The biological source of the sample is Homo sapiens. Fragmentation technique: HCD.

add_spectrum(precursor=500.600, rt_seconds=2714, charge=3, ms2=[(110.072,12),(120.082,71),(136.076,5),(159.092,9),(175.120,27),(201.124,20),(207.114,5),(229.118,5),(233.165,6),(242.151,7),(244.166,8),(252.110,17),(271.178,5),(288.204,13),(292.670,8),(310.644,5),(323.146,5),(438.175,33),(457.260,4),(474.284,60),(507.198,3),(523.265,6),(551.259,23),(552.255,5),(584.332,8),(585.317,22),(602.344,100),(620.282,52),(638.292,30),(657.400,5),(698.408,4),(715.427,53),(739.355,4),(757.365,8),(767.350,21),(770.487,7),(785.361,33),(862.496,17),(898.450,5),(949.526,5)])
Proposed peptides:
  HNADLSFLQWIR (confidence 99%)
Elemental formula: C69H102N20O18 | Calculated monoisotopic mass: 1498.7681 Da | Share of listed intensity explained: 92% | Bond coverage: 10 of 11 | Taxon: Homo sapiens | Order not fixed by the main ion series: H1-N2
Matched peaks: 110.072 immonium H, 120.082 immonium F, 159.092 immonium W, 175.120 y1, 201.124 internal-LS, 229.118 internal-DL, 242.151 internal-LQ, 252.110 b2, 271.178 y2-NH3, 288.204 y2, 310.644 b6-H2O^2, 323.146 b3, 438.175 b4, 457.260 y3-NH3, 474.284 y3, 523.265 a5, 551.259 b5, 584.332 y4-H2O, 585.317 y4-NH3, 602.344 y4, 620.282 b6-H2O, 638.292 b6, 715.427 y5, 757.365 a7, 767.350 b7-H2O, 785.361 b7, 862.496 y6, 898.450 b8, 949.526 y7